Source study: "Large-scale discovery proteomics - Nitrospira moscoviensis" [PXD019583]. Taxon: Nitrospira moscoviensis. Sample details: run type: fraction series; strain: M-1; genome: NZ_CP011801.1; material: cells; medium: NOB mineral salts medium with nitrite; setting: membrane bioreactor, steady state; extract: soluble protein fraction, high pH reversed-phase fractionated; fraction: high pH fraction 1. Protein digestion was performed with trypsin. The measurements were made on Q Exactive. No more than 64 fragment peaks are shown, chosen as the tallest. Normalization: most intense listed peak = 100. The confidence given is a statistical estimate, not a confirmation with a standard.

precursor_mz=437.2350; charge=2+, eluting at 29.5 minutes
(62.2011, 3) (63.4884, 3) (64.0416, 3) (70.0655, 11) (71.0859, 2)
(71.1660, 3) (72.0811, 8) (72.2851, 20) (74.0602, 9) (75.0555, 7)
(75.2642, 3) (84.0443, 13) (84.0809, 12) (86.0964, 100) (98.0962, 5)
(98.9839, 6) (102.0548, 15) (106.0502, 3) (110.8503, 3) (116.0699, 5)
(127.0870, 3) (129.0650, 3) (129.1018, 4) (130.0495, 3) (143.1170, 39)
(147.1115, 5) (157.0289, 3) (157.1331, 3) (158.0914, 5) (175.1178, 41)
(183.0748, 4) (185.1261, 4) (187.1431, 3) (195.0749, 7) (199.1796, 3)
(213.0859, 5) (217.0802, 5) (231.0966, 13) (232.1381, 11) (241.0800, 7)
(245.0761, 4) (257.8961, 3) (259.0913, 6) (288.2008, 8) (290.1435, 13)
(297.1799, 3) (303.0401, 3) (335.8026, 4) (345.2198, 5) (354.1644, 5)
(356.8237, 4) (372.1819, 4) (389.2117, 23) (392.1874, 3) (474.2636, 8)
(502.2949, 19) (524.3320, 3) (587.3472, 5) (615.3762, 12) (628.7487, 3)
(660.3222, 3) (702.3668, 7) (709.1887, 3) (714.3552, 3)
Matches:
* EELLVDR: 99%
Calculated mass: 872.4603 Da
Precursor error: -5.6 ppm
Backbone bonds with an ion: 5 of 6
Protein's organism: Nitrospira moscoviensis
Explained peaks: 72.0811 = Imm-V, 84.0443 = Imm-E-H2O, 86.0964 = Imm-L/I, 102.0548 = a1+, 158.0914 = y1-NH3+, 175.1178 = y1+, 231.0966 = a2+, 241.0800 = b2-H2O+, 259.0913 = b2+, 290.1435 = y2+, 354.1644 = b3-H2O+, 372.1819 = y3-NH3+, 389.2117 = y3+, 502.2949 = y4+, 615.3762 = y5+